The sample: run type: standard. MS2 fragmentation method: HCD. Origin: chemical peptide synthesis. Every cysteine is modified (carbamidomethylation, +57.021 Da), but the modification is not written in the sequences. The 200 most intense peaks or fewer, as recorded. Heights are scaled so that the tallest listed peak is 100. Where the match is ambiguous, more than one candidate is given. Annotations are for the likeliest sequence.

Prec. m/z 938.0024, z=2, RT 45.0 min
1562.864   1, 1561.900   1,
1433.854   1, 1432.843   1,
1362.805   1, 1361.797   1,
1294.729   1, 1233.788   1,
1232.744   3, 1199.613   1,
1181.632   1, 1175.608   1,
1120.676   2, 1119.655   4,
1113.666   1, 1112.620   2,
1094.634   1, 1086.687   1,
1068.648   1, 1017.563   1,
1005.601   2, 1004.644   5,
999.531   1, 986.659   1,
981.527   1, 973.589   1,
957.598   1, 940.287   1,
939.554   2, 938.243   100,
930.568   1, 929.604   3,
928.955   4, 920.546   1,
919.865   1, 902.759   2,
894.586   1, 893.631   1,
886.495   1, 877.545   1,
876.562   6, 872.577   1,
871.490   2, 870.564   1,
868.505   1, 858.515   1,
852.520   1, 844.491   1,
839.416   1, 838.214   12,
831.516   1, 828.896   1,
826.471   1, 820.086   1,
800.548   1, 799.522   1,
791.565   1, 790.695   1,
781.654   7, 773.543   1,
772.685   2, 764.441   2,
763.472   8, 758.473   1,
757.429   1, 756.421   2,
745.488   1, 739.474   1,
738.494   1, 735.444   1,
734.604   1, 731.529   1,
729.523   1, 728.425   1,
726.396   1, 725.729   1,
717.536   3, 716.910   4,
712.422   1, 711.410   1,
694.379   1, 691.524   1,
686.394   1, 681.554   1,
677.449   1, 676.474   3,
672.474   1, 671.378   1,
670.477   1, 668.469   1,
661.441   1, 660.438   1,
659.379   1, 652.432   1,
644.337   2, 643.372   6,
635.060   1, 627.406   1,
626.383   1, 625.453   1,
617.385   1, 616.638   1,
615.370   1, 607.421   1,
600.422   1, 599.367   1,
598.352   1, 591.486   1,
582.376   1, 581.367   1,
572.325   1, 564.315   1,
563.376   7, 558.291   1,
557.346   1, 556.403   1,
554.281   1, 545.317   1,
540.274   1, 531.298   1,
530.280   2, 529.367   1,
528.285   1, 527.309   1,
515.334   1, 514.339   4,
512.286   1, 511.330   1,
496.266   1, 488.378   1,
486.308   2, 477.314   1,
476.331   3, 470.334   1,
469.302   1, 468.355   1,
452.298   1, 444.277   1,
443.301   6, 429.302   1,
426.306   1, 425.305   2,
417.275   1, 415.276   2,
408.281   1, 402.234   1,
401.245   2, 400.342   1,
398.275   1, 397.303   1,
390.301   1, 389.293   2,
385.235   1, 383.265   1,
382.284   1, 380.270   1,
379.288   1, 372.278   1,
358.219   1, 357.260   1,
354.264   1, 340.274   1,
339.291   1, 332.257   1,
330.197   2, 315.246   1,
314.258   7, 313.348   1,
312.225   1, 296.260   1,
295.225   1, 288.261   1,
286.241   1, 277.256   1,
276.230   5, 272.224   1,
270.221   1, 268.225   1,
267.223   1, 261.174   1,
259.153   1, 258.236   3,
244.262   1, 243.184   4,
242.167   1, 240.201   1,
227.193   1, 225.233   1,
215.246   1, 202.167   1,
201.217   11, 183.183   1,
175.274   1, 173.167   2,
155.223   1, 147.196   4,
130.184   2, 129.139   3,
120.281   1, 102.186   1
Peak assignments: 716.910 y13++, 1199.613 b11
Top candidate: AEIEAELDKLSISSLEK (prob. 0.60)
Neutral mass: 1873.990 Da